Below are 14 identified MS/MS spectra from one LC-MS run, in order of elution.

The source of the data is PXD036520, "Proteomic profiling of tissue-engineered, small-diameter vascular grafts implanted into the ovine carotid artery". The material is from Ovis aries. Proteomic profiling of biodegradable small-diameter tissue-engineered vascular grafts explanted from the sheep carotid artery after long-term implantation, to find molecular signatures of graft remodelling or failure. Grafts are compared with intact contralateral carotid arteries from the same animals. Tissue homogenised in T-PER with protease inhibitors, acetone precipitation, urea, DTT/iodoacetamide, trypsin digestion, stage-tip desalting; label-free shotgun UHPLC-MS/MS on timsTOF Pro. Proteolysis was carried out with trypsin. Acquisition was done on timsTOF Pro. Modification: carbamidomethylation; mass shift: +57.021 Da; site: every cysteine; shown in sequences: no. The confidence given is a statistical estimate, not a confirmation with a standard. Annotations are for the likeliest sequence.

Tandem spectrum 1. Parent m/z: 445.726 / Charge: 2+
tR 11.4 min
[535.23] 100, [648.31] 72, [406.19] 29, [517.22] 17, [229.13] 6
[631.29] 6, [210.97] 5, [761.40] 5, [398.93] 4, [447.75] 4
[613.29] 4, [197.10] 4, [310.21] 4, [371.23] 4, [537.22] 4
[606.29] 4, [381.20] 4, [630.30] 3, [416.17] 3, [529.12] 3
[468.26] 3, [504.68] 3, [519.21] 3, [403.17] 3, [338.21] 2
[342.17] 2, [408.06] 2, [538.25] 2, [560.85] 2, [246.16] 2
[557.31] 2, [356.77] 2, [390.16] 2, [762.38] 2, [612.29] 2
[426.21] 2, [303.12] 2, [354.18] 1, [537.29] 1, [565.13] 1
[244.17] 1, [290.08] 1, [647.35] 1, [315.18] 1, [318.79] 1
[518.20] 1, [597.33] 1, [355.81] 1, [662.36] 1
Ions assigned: 246.16 y2 +AR, 406.19 y3 +C, 535.23 y4 +E, 648.31 y5 +I, 761.40 y6 +L, 381.20 y6^2+, 229.13 y2-NH3, 517.22 y4-H2O, 518.20 y4-NH3, 630.30 y5-H2O, 631.29 y5-NH3, 338.21 b3-H2O, 290.08 internal-EC
Plausible peptides:
- ELIECAR	99%
Matched intensity: 74%

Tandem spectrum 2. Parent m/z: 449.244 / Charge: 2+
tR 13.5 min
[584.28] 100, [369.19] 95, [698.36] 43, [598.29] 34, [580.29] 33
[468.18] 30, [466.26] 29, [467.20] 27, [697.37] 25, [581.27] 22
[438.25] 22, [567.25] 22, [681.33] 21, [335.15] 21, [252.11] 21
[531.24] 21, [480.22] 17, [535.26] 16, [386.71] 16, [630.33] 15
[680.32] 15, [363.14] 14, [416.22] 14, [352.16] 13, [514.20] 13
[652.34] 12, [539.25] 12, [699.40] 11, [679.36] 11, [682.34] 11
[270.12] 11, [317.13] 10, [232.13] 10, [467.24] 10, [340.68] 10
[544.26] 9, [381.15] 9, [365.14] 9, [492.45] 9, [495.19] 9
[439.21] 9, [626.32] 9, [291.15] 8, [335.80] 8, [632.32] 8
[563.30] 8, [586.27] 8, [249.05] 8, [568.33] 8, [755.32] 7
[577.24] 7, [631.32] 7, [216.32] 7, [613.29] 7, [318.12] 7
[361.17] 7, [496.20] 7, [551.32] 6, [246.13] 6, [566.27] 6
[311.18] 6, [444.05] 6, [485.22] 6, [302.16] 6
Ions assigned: 232.13 y2 +NV, 369.19 y3 +H, 584.28 y5 +SQ, 697.37 y6 +I, 352.16 y3-NH3, 480.22 y4-NH3, 566.27 y5-H2O, 567.25 y5-NH3, 679.36 y6-H2O, 680.32 y6-NH3, 467.20 internal-SQHN
Plausible peptides:
- SLISQHNV	95%
Matched intensity: 33%

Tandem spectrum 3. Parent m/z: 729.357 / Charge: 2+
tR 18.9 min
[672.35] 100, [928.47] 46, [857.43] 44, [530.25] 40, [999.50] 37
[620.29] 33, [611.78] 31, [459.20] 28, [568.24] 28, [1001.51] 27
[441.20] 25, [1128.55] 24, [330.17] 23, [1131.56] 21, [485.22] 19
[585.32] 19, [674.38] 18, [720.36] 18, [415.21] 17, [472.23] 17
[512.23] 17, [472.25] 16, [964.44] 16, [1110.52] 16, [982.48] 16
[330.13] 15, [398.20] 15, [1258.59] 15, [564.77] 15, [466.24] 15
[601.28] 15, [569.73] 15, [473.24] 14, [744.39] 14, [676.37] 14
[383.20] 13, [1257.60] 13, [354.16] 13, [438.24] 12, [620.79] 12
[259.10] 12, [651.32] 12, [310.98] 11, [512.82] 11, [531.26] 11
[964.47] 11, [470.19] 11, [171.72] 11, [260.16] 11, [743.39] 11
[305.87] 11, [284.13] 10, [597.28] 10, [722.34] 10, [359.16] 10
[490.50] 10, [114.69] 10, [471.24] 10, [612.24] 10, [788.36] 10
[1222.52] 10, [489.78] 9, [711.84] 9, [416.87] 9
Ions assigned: 415.21 y3 +HMK, 472.23 y4 +G, 585.32 y5 +L, 672.35 y6 +S, 743.39 y7 +A, 857.43 y8 +N, 928.47 y9 +A, 999.50 y10 +A, 1128.55 y11 +E, 564.77 y11^2+, 1257.60 y12 +E, 330.17 b3 +SLE, 459.20 b4 +E, 530.25 b5 +A, 601.28 b6 +A, 982.48 y10-NH3, 1110.52 y11-H2O, 620.29 y12-H2O^2+, 620.79 y12-NH3^2+, 441.20 b4-H2O, 512.23 b5-H2O, 720.36 parent-H2O^2+, 330.13 internal-EEA, 1258.59 y12 13C
Plausible peptides:
- SLEEAANASLGHMK	99%
Matched intensity: 53%

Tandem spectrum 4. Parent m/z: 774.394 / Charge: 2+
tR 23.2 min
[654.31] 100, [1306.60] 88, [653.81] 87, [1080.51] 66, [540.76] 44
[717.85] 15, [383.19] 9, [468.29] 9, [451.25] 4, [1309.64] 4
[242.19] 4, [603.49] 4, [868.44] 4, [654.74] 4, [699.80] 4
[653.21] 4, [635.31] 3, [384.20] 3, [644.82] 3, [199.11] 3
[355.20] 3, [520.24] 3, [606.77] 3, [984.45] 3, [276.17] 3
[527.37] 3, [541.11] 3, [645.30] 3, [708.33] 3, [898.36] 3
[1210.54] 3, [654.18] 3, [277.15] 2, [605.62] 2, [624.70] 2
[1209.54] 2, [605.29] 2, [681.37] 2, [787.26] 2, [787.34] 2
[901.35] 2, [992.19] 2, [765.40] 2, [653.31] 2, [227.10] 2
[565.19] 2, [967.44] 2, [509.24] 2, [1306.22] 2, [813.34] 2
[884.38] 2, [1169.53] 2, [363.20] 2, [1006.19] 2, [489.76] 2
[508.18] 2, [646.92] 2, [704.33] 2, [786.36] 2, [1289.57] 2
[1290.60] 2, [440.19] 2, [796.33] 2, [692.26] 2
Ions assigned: 868.44 y7, 1080.51 y9 +PD, 540.76 y9^2+, 1209.54 y10 +E, 1306.60 y11 +P, 653.81 y11^2+, 717.85 y12^2+ +K, 242.19 b2 +LK, 468.29 b4 +PE, 276.17 y2-H2O, 1289.57 y11-NH3, 645.30 y11-NH3^2+, 451.25 b4-NH3, 765.40 parent-H2O^2+, 199.11 internal-PE-CO, 227.10 internal-PE, 355.20 internal-KPE, 654.31 y11^2+ 13C, 1210.54 y10 13C
Plausible peptides:
- LKPEPDTLCAEFK	90%
Matched intensity: 79%

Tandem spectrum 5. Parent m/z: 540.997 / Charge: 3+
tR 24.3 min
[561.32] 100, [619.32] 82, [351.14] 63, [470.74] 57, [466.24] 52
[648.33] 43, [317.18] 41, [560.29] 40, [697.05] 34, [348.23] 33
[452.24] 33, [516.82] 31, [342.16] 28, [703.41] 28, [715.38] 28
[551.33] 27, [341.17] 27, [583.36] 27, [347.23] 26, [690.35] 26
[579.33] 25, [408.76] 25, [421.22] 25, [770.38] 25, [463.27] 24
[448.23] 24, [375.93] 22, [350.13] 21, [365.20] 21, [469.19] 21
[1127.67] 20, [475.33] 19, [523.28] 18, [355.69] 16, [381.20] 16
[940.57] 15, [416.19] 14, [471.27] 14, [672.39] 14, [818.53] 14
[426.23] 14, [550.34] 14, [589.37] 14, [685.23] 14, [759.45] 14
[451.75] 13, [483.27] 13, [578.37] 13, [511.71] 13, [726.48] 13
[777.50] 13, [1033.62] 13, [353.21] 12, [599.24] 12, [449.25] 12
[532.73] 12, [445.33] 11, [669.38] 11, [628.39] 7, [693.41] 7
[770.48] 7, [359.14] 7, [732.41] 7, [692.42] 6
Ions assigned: 347.23 y3 +ISK, 475.33 y4 +K, 589.37 y5 +N, 703.41 y6 +N, 408.76 y7^2+ +I, 578.37 y10^2+ +LIL, 365.20 b3 +NLH, 466.24 b4 +T, 579.33 b5 +L, 692.42 b6 +I, 516.82 b9^2+ +LIN, 448.23 b4-H2O, 561.32 b5-H2O, 551.33 a5
Plausible peptides:
- NLHTLILINNKISK	99%
Matched intensity: 28%

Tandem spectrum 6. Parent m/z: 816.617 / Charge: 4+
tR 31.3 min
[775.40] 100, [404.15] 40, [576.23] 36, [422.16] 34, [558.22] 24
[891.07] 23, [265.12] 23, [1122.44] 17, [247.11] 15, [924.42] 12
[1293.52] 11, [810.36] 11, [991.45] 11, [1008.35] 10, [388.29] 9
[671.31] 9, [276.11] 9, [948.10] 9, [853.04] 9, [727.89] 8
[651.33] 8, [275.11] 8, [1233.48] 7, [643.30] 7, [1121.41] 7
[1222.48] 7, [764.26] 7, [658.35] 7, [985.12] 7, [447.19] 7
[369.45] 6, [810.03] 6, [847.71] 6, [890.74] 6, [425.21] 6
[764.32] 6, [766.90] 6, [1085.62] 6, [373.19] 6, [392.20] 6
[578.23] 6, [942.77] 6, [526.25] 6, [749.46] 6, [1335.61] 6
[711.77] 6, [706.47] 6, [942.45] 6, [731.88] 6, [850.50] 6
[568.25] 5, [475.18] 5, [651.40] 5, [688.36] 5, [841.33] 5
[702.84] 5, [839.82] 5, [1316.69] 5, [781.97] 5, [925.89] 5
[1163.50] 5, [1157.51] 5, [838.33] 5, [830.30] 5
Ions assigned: 388.29 y3 +KLK, 749.46 y6 +VFD, 850.50 y7 +T, 658.35 y11^2+, 775.40 y13^2+ +PH, 810.03 y20^3+, 853.04 y21^3+ +E, 1335.61 y22^2+ +L, 890.74 y22^3+, 924.42 y23^3+ +T, 948.10 y24^3+ +A, 422.16 b3 +EYE, 766.90 y13-NH3^2+, 275.11 b2-H2O, 404.15 b3-H2O, 475.18 b4-H2O, 576.23 b5-H2O, 265.12 a2, 810.36 y20^3+ 13C
Plausible peptides:
- EYEATLEDCCAKEDPHACYATVFDKLK	90%
Matched intensity: 49%

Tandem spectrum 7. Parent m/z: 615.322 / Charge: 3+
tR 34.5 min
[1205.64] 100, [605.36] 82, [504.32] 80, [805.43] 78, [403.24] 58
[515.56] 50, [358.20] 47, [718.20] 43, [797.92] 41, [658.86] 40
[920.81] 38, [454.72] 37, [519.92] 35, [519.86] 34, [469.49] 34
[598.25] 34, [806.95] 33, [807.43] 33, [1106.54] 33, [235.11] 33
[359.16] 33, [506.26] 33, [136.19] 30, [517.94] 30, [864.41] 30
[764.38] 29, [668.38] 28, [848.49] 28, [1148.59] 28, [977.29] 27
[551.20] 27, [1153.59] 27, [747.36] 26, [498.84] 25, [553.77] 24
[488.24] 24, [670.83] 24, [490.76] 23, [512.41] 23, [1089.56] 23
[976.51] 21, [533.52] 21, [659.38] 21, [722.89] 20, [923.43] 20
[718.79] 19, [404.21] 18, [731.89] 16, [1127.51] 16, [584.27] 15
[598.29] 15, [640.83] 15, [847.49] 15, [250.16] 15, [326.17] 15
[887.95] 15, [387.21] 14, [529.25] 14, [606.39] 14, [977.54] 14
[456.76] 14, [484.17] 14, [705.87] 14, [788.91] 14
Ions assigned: 504.32 y4, 605.36 y5 +T, 847.49 y7 +EL, 1205.64 y10 +TQE, 731.89 y12^2+ +EK, 805.43 y13^2+ +F, 235.11 b2 +AY, 670.83 b11^2+, 658.86 y11-NH3^2+, 722.89 y12-H2O^2+, 359.16 internal-TQE, 506.26 internal-FEKT
Plausible peptides:
- AYFEKTQEELTPLFK	90%
Matched intensity: 29%
Species: Ovis aries

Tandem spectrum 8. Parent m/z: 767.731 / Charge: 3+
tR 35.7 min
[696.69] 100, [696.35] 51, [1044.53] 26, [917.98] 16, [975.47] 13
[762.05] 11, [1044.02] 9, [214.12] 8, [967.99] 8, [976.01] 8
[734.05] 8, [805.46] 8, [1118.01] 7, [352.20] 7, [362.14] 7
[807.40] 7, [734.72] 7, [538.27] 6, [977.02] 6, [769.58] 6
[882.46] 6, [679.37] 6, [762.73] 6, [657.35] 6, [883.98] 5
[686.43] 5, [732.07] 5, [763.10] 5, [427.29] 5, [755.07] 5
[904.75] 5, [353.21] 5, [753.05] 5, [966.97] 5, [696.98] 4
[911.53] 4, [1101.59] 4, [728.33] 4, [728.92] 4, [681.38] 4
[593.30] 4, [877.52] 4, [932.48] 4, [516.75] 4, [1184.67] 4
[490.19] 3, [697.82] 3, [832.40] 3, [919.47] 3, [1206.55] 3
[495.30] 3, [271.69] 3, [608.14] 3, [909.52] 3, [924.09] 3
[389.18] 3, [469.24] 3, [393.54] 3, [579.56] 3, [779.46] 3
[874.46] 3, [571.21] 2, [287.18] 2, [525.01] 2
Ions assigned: 679.37 y11^2+, 882.46 y14^2+ +FCV, 917.98 y15^2+ +A, 1044.02 y17^2+ +HD, 696.35 y17^3+, 734.05 y18^3+ +L, 352.20 b3 +TLH, 966.97 y16-NH3^2+, 762.05 parent-NH3^3+, 696.69 y17^3+ 13C
Plausible peptides:
- TLHDAFCVFEQNQGLPLRR	90%
Matched intensity: 44%

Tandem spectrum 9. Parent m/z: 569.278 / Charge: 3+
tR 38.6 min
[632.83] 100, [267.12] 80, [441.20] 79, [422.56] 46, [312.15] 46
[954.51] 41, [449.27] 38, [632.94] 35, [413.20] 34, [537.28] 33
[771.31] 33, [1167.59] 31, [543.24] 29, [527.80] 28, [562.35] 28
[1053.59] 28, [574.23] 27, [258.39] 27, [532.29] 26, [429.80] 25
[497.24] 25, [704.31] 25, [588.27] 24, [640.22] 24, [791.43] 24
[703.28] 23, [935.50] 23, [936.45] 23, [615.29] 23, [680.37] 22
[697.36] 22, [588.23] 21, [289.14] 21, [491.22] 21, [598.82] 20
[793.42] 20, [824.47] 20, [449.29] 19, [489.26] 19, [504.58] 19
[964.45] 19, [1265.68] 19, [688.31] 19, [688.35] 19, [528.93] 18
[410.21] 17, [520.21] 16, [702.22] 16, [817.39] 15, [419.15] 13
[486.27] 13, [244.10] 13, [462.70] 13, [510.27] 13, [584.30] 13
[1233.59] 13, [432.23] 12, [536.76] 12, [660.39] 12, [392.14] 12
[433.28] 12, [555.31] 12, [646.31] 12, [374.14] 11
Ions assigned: 449.27 y4, 562.35 y5 +I, 1167.59 y10, 584.30 y10^2+, 632.83 y11^2+ +P, 935.50 y8-H2O, 697.36 y12-H2O^2+, 267.12 a2, 441.20 internal-PDVE, 588.27 internal-PDVEF
Plausible peptides:
- MYFPDVEFDIKSSK	90%
Matched intensity: 27%

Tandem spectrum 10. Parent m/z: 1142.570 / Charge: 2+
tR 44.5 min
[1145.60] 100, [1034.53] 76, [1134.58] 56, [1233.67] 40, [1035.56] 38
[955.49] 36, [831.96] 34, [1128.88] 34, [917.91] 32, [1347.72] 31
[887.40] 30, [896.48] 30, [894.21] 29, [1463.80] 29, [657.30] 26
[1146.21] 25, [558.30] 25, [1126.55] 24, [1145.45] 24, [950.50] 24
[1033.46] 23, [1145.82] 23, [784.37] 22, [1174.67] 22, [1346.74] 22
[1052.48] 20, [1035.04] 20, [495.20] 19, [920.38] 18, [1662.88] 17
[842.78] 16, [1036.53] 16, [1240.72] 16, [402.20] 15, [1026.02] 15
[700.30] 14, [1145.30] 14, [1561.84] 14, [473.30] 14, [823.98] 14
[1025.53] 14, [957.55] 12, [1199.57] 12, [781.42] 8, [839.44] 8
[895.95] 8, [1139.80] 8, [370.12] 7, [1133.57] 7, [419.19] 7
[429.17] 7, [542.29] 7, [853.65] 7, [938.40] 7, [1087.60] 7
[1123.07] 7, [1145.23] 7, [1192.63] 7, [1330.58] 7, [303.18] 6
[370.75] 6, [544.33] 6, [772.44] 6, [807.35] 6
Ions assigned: 303.18 y2 +QR, 772.44 y7, 957.55 y9 +GK, 1233.67 y11 +FE, 1346.74 y12 +L, 1034.53 y18^2+, 495.20 b4, 938.40 b8, 1025.53 y18-H2O^2+, 1026.02 y18-NH3^2+, 920.38 b8-H2O, 1033.46 b9-H2O, 1133.57 parent-H2O^2+
Plausible peptides:
- TDMFQTVDLFEGKDLAAVQR	90%
Matched intensity: 21%

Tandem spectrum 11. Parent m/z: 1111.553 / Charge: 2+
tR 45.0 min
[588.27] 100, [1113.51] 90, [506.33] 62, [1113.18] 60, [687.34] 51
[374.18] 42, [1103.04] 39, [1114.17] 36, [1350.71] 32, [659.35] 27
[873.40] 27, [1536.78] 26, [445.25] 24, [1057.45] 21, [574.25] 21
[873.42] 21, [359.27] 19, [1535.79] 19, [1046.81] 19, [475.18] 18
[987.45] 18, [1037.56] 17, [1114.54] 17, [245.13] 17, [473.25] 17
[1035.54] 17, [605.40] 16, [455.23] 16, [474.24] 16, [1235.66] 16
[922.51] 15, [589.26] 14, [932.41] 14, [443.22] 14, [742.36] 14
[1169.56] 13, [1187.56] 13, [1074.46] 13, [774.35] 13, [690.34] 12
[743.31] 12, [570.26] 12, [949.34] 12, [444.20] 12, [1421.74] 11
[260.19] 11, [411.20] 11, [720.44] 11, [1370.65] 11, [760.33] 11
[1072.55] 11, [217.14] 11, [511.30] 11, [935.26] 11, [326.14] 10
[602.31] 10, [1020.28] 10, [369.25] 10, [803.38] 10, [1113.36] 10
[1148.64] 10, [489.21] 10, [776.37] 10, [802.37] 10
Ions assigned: 260.19 y2 +LK, 359.27 y3 +V, 506.33 y4 +F, 605.40 y5 +V, 720.44 y6 +D, 1035.54 y9 +NSN, 1148.64 y10 +L, 1235.66 y11 +S, 1535.79 y14 +DAN, 374.18 b3 +IME, 473.25 b4 +V, 588.27 b5 +D, 687.34 b6 +V, 802.37 b7 +D, 873.40 b8 +A, 987.45 b9 +N, 1074.46 b10 +S, 1187.56 b11 +L, 455.23 b4-H2O, 570.26 b5-H2O, 1057.45 b10-NH3, 1169.56 b11-H2O, 1370.65 b13-H2O, 217.14 a2, 445.25 a4, 659.35 a6, 1103.04 parent-NH3^2+, 443.22 internal-EVDV, 803.38 b7 13C
Plausible peptides:
- IMEVDVDANSLNSNDVFVLK	99%
Matched intensity: 51%

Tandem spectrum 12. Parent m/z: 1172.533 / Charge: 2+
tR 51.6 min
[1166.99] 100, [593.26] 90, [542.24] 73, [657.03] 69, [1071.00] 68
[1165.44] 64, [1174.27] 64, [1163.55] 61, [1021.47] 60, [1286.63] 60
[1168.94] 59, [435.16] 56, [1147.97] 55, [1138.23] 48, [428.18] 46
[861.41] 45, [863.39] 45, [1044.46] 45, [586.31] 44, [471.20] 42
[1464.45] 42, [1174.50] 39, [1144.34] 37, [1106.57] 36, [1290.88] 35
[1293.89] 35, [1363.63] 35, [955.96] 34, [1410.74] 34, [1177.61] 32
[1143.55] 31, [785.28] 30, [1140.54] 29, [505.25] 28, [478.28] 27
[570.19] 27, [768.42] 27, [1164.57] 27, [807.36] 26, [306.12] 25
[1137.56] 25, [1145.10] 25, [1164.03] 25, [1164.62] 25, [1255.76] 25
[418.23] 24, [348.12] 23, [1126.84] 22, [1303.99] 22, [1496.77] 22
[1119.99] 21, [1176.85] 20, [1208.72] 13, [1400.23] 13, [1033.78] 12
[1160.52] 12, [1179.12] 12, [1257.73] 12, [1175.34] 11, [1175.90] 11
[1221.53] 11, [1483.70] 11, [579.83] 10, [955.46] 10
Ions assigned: 418.23 y3 +GRW, 505.25 y4 +S, 863.39 y7 +GWD, 955.46 y16^2+, 306.12 b3 +[Gln->pyro-Glu]-QGH, 435.16 b4 +E, 1221.53 b11, 1163.55 parent-H2O^2+, 1164.03 parent-NH3^2+
Plausible peptides:
- [Gln->pyro-Glu]-QGHEPPTFTGWFLGWDSGRW	90%
Matched intensity: 13%
Species: Ovis aries

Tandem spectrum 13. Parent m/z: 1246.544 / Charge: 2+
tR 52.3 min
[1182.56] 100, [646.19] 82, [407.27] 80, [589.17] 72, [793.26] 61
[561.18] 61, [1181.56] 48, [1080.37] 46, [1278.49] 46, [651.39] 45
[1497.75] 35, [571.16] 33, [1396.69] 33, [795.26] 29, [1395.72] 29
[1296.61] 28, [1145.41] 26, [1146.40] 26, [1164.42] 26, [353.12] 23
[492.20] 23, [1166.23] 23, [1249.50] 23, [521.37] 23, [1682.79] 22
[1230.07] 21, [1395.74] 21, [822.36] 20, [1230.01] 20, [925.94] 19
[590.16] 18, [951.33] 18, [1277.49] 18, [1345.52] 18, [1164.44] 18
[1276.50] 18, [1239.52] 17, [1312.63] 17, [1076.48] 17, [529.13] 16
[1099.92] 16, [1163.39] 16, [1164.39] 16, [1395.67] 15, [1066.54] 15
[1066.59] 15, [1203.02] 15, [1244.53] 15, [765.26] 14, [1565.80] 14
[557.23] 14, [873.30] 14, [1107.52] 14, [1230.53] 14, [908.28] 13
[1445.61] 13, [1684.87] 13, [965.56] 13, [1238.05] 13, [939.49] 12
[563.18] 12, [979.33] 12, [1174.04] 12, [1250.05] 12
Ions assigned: 407.27 y3 +FLK, 651.39 y5 +ML, 1066.54 y9, 1181.56 y10 +D, 1395.67 y12 +TL, 1682.79 y15 +DAT, 1238.05 parent-NH3^2+
Plausible peptides:
- CSDGWGFDATTLDEDGNMLFLK	90%
Matched intensity: 14%

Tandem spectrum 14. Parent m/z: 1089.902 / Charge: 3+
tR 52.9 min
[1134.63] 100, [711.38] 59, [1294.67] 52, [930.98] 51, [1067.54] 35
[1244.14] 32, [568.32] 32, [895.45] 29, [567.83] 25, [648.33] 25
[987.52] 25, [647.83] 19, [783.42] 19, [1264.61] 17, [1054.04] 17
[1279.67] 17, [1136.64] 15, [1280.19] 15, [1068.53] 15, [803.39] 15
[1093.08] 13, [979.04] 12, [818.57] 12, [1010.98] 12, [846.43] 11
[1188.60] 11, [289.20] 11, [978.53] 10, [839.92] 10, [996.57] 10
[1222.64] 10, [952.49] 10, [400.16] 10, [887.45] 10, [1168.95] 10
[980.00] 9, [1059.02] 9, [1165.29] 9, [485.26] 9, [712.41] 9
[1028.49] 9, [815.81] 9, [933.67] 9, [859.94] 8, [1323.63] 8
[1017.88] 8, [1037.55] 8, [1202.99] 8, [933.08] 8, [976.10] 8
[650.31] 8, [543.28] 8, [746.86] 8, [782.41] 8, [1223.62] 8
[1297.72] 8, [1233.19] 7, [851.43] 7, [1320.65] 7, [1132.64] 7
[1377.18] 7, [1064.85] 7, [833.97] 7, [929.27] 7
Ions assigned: 711.38 y5, 782.41 y6 +A, 1134.63 y10, 567.83 y10^2+, 1294.67 y11 +C, 647.83 y11^2+, 803.39 b14^2+, 859.94 b15^2+ +L, 895.45 b16^2+ +A, 930.98 b17^2+ +A, 987.52 b18^2+ +L, 1067.54 b19^2+ +C, 1222.64 y23-NH3^2+, 846.43 b7-H2O, 851.43 b15-NH3^2+, 978.53 b18-H2O^2+, 1059.02 b19-NH3^2+, 400.16 internal-CPAA, 568.32 y10^2+ 13C
Plausible peptides:
- LFDQRFGEGLLEAELAALCPAALAPYYLR	90%
Matched intensity: 51%